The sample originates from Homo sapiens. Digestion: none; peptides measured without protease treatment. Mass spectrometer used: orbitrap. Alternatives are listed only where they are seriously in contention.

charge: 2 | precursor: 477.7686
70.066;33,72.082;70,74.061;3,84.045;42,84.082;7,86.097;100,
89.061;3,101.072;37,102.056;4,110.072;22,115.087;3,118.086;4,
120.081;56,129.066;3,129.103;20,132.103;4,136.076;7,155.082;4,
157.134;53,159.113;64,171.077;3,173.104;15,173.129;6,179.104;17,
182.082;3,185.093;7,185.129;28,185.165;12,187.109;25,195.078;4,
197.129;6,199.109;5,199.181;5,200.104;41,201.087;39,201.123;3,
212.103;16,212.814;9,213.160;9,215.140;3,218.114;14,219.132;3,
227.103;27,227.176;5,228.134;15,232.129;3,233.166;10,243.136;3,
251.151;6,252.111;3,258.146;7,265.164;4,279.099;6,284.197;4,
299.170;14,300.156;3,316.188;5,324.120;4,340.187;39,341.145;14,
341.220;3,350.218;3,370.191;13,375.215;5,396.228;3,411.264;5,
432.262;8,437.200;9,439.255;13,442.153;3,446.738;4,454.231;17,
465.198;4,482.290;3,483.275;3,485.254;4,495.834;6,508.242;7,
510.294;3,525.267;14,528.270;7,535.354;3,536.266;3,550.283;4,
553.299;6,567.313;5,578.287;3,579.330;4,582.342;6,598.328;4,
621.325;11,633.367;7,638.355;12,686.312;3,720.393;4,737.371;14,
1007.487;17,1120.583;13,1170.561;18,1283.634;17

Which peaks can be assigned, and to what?
86.10 [immonium L/I] | 72.08 [immonium V] | 157.13 [a2] | 84.05 [immonium E-H2O] | 200.10 [y2-H2O] | 340.19 [int. PEL] | 201.09 [y2-NH3] | 101.07 [immonium Q] | 70.07 [immonium P] | 185.13 [b2] | 454.23 [int. LNPE] | 341.15 [int. NPE] | 218.11 [y2] | 525.27 [b5] | 299.17 [b3] | 439.26 [int. PELV] | 638.36 [b6] | 621.33 [b6-NH3] | 508.24 [b5-NH3] | 567.31 [int. PELVQ] | 102.06 [immonium E] | 720.39 [b7-NH3] | 300.16 [y3-NH3] | 341.22 [int. LVQ] | 396.23 [b4]

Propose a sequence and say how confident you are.
ALNPELVQA (high)

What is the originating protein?
Hepatocyte growth factor receptor (MET, P08581), residues 1057 to 1065.

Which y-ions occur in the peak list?
y2.